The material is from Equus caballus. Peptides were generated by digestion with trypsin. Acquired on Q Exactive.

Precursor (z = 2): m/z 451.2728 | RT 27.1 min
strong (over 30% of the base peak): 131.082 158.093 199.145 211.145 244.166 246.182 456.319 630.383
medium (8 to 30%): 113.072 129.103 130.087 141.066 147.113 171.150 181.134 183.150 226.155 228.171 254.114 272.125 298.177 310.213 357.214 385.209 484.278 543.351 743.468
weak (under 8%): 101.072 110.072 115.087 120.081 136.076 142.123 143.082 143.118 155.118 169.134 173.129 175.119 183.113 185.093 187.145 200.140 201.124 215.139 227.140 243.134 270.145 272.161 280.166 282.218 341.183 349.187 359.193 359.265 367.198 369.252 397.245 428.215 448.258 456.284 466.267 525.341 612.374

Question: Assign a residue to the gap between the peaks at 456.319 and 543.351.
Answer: The residue mass of serine (S) is 87.032, which matches the gap of 87.032.

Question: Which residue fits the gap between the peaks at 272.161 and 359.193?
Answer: The gap comes to 87.032. The residue that fits is serine (S), residue mass 87.032.

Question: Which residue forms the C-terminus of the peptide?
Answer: Lysine, i.e. K.

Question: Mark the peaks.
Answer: y1 147.113, y2 246.182, y3 359.265, y4 456.319, y5 543.351, y6 630.383, y7 743.468, b2 272.161, b3 359.193, y1-H2O 129.103, y1-NH3 130.087, y2-H2O 228.171, y5-H2O 525.341, y6-H2O 612.374, b3-H2O 341.183, b4-H2O 428.215, a1 131.082, a2 244.166, internal LS-CO 173.129, internal LS-H2O 183.113, internal PL-CO 183.150, internal SP 185.093, internal LS 201.124, internal PL 211.145, internal SSP-H2O 254.114, internal SSP 272.125, internal SPL-H2O 280.166, internal SPL 298.177, internal PLV 310.213, internal LSSP 385.209, internal SPLV 397.245

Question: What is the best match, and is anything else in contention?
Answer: (cam)-TLSSPLVK, 85%; alternatively something unlisted, 15%

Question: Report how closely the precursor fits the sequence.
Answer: Using the theoretical m/z of 451.2713, one obtains an error of +3.3 ppm.

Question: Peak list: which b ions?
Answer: b2 and b3.

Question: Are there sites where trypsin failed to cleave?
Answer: Zero.

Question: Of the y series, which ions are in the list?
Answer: y1, y2, y3, y4, y5, y6 and y7.